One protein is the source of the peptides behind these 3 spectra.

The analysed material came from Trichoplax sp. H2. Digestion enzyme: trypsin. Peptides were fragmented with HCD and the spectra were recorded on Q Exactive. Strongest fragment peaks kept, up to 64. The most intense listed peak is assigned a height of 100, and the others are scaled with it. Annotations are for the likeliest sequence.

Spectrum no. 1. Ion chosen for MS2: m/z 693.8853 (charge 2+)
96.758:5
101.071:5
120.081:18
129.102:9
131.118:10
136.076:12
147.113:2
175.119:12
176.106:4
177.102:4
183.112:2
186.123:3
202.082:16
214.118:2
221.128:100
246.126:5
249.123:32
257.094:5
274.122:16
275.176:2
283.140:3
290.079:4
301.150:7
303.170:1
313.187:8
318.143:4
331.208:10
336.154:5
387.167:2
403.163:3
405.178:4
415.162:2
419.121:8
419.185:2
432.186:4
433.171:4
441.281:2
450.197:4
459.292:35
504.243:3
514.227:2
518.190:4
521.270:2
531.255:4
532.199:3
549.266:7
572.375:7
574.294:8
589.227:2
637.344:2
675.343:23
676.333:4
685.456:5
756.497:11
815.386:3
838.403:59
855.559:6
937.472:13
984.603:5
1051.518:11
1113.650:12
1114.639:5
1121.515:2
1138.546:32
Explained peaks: 147.113 -> y1 +K; 459.292 -> y4 +PSK; 572.375 -> y5 +I; 685.456 -> y6 +I; 756.497 -> y7 +A; 855.559 -> y8 +V; 984.603 -> y9 +E; 1113.650 -> y10 +E; 637.344 -> y11++ +C(+57.02); 274.122 -> b2 +IC(+57.02); 403.163 -> b3 +E; 532.199 -> b4 +E; 815.386 -> b7 +VAI; 129.102 -> y1-H2O; 441.281 -> y4-H2O; 246.126 -> a2
Top hit: IC(+57.02)EEVAIIPSKK 0.99
Probably co-isolated: TFSNVYTNEGVR/2 at m/z 693.84, with 175.119 -> y1; 249.123 -> b2; 331.208 -> y3; 336.154 -> b3; 450.197 -> b4; 549.266 -> b5; 574.294 -> y5; 675.343 -> y6; 838.403 -> y7; 937.472 -> y8; 1051.518 -> y9; 1138.546 -> y10

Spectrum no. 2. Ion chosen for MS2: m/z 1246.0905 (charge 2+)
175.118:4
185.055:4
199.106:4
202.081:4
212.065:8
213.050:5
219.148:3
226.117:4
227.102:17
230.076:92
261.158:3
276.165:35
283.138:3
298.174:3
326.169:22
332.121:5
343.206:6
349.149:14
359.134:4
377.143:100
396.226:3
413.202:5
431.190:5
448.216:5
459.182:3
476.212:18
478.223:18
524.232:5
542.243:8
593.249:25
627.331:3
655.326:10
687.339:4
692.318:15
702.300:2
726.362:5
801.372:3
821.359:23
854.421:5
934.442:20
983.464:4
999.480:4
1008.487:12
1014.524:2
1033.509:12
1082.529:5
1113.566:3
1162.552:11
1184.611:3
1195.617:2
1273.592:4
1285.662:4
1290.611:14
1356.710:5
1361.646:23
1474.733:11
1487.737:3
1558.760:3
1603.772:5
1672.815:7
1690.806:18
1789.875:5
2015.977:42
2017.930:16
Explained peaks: 175.118 -> y1 +R; 276.165 -> y2 +T; 478.223 -> y4 +SD; 593.249 -> y5 +D; 692.318 -> y6 +V; 821.359 -> y7 +E; 934.442 -> y8 +I; 1033.509 -> y9 +V; 1162.552 -> y10 +E; 1290.611 -> y11 +Q; 1361.646 -> y12 +A; 1474.733 -> y13 +L; 1603.772 -> y14 +E; 1690.806 -> y15 +S; 1789.875 -> y16 +V; 2015.977 -> y18 +PE; 1008.487 -> y18++; 230.076 -> b2 +DN; 377.143 -> b3 +F; 476.212 -> b4 +V; 702.300 -> b6 +PE; 801.372 -> b7 +V; 1273.592 -> y11-NH3; 999.480 -> y18-H2O++; 212.065 -> b2-H2O; 213.050 -> b2-NH3; 359.134 -> b3-H2O; 459.182 -> b4-NH3; 202.081 -> a2; 349.149 -> a3; 448.216 -> a4; 199.106 -> internal PE-CO; 227.102 -> internal PE; 326.169 -> internal VPE; 413.202 -> internal PEVS; 542.243 -> internal PEVSE; 655.326 -> internal PEVSEL
Top hit: DNFVPEVSELAQEVIEVDSDTR 0.99

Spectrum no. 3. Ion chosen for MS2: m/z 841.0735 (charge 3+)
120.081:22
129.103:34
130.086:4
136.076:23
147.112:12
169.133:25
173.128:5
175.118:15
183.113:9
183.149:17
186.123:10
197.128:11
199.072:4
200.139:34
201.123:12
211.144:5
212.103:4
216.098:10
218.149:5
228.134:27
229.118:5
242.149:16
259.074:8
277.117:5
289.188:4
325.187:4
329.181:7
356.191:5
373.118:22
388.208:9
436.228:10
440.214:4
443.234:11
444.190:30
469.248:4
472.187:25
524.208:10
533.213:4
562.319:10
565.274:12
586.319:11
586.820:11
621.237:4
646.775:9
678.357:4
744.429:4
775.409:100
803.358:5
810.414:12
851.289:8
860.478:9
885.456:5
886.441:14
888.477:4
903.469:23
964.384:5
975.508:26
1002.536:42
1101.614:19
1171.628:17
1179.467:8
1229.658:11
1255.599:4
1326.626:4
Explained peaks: 175.118 -> y1 +R; 436.228 -> y3 +NF; 565.274 -> y4 +E; 678.357 -> y5 +I; 775.409 -> y6 +P; 388.208 -> y6++; 903.469 -> y7 +Q; 1002.536 -> y8 +V; 1101.614 -> y9 +V; 1229.658 -> y10 +Q; 621.237 -> b5; 851.289 -> b7 +DD; 964.384 -> b8 +I; 1179.467 -> b10 +TN; 885.456 -> y7-H2O; 886.441 -> y7-NH3; 443.234 -> y7-H2O++; 259.074 -> b2-H2O; 373.118 -> b3-H2O; 472.187 -> b4-H2O; 183.149 -> internal PI-CO; 200.139 -> internal NL-CO; 201.123 -> internal DI-CO; 211.144 -> internal PI; 216.098 -> internal TN; 228.134 -> internal NL; 229.118 -> internal DI; 242.149 -> internal LQ; 325.187 -> internal VQP; 329.181 -> internal ITN; 356.191 -> internal NLQ; 120.081 -> imm F
Top hit: EM(+15.99)NVMDDITNLQVVQPIENFR 0.99

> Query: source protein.
Small ribosomal subunit protein eS17 (TRIADDRAFT_37356, B3RRT8, Trichoplax adhaerens).

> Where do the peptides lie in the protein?
ICEEVAIIPSKK (34-45), DNFVPEVSELAQEVIEVDSDTR (82-103), EMNVMDDITNLQVVQPIENFR (108-128).

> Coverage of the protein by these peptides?
55 of 135 residues covered (41%).